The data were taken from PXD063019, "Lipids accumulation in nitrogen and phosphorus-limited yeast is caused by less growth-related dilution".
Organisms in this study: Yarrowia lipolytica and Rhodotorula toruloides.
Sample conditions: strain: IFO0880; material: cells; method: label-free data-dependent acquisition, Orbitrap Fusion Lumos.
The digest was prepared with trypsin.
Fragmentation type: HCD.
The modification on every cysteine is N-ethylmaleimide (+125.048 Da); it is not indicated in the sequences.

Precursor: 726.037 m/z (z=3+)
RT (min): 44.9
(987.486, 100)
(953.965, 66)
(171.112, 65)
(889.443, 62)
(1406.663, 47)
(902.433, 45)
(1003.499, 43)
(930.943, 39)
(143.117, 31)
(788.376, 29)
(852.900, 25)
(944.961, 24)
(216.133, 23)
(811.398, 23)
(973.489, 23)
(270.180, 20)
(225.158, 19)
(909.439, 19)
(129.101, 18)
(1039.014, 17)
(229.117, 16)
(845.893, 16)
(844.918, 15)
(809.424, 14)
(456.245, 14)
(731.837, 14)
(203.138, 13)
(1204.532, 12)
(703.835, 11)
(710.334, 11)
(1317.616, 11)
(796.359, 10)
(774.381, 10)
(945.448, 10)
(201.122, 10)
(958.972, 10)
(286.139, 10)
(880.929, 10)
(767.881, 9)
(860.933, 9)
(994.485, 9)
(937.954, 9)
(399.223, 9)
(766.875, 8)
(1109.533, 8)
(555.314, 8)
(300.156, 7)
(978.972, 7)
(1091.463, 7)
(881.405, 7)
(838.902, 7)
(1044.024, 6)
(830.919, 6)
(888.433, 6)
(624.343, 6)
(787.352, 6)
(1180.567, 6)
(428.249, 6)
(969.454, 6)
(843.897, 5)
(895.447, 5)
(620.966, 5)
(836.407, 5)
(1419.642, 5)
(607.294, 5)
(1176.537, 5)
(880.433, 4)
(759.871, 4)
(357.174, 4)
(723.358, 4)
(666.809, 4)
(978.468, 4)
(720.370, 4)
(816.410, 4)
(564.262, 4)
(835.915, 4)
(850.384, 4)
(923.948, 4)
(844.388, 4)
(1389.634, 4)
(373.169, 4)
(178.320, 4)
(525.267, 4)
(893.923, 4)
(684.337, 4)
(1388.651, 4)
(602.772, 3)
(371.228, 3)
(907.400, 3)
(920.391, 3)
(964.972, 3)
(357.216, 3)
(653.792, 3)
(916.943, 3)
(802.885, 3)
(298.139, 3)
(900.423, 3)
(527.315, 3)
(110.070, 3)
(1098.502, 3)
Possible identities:
1. VAVEGVSKPEAGNEGGAHGNLLA	0.99
Mods: none | Share of listed intensity explained: 63% | Bond coverage: 15 of 22 | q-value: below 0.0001 | Neutral mass: 2175.089 Da | Specificity: one end was not made by the enzyme | Order not fixed by the main ion series: P9-E10, G12-E14, G15-A17, H18-N20
Ions assigned:
110.070 immonium H
143.117 a2
171.112 b2
201.122 internal VE-CO
203.138 y2
216.133 internal SK
229.117 internal VE
270.180 b3
286.139 internal VEG
298.139 internal PEA
300.156 internal AVE
357.174 internal AVEG
371.228 a4
373.169 internal EGVS
399.223 b4
428.249 a5
456.245 b5
527.315 a6
555.314 b6
624.343 y6
684.337 b14 2+
703.835 y15 2+
767.881 y16 2+
802.885 y17-NH3 2+
809.424 y9
811.398 y17 2+
836.407 b18-H2O 2+
860.933 y18 2+
880.433 y19-H2O 2+
880.929 y19-NH3 2+
889.443 y19 2+
930.943 b20 2+
944.961 y20-H2O 2+
945.448 y20-NH3 2+
953.965 y20 2+
978.972 b21-NH3 2+
987.486 b21 2+
994.485 y21-H2O 2+
1003.499 y21 2+
1039.014 y22 2+
1044.024 b22 2+
1109.533 y12
1180.567 y13
1388.651 y15-H2O
1389.634 y15-NH3
1406.663 y15